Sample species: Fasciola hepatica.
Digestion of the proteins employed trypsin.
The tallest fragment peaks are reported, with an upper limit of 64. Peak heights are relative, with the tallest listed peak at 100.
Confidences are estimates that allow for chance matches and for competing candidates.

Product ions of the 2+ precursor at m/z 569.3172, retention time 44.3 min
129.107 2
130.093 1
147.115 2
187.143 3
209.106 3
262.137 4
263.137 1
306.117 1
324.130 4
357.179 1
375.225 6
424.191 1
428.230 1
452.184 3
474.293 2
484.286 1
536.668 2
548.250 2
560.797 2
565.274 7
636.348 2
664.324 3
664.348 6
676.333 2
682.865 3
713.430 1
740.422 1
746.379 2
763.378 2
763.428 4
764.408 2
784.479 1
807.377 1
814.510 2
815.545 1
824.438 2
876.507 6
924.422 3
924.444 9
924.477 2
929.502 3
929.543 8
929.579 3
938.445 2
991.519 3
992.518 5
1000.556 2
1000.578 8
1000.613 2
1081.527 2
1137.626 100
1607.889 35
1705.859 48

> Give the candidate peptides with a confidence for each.
1) HADQIVVLDK | 0.99

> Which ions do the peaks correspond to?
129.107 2 n/a
130.093 1 n/a
147.115 2 y1
187.143 3 n/a
209.106 3 b2
262.137 4 y2
263.137 1 n/a
306.117 1 b3-H2O
324.130 4 b3
357.179 1 int(DQI)
375.225 6 y3
424.191 1 n/a
428.230 1 n/a
452.184 3 b4
474.293 2 y4
484.286 1 n/a
536.668 2 n/a
548.250 2 b5-NH3
560.797 2 prec-NH3(2+)
565.274 7 b5
636.348 2 a6
664.324 3 n/a
664.348 6 b6
676.333 2 n/a
682.865 3 n/a
713.430 1 n/a
740.422 1 n/a
746.379 2 b7-NH3
763.378 2 n/a
763.428 4 b7
764.408 2 n/a
784.479 1 n/a
807.377 1 n/a
814.510 2 y7
815.545 1 n/a
824.438 2 n/a
876.507 6 b8
924.422 3 n/a
924.444 9 n/a
924.477 2 n/a
929.502 3 n/a
929.543 8 y8
929.579 3 n/a
938.445 2 n/a
991.519 3 b9
992.518 5 n/a
1000.556 2 n/a
1000.578 8 y9
1000.613 2 n/a
1081.527 2 n/a
1137.626 100 prec
1607.889 35 n/a
1705.859 48 n/a